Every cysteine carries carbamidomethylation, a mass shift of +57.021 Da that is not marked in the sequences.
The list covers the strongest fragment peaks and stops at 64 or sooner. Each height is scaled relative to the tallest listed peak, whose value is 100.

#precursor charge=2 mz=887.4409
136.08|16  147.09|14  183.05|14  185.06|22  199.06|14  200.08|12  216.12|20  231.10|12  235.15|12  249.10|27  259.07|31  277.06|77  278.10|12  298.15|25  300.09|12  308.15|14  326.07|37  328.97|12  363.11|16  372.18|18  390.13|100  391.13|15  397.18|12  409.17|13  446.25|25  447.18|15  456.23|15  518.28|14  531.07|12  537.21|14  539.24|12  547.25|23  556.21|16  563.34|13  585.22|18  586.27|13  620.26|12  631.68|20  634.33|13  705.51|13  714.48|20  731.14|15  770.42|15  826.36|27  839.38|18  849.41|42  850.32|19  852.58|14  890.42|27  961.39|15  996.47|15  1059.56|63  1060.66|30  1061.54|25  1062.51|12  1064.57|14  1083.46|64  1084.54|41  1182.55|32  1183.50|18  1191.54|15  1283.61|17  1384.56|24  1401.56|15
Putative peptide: M[+15.9949]EITTVSFTNSTWLK
Confidence: near certain, 99%
Chemical formula: C79H124N18O26S
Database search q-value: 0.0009
Source protein: Lysozyme (Tery_3633, Q10YH6)
Residues: 92-106
Precursor neutral mass: 1772.867 Da
Order not fixed by the main ion series: M1-E2, T9-N10, W13-L14
Marked peaks: {"147.09": "y1", "249.10": "a2", "259.07": "b2-H2O", "277.06": "b2", "372.18": "b3-H2O", "390.13": "b3", "391.13": "b3 iso1", "446.25": "y3", "547.25": "y4", "634.33": "y5", "849.41": "y7", "850.32": "y7 iso1", "996.47": "y8", "1083.46": "y9", "1084.54": "y9 iso1", "1182.55": "y10", "1183.50": "y10 iso1", "1283.61": "y11", "1384.56": "y12"}

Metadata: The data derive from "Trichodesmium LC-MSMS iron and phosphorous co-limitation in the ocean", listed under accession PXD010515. Organism(s): Trichodesmium erythraeum IMS101. Recorded for this sample: strain: IMS101. Digest: trypsin. The measurements were made on Orbitrap Fusion. Low-resolution MS/MS; allow 0.5 m/z on fragment masses.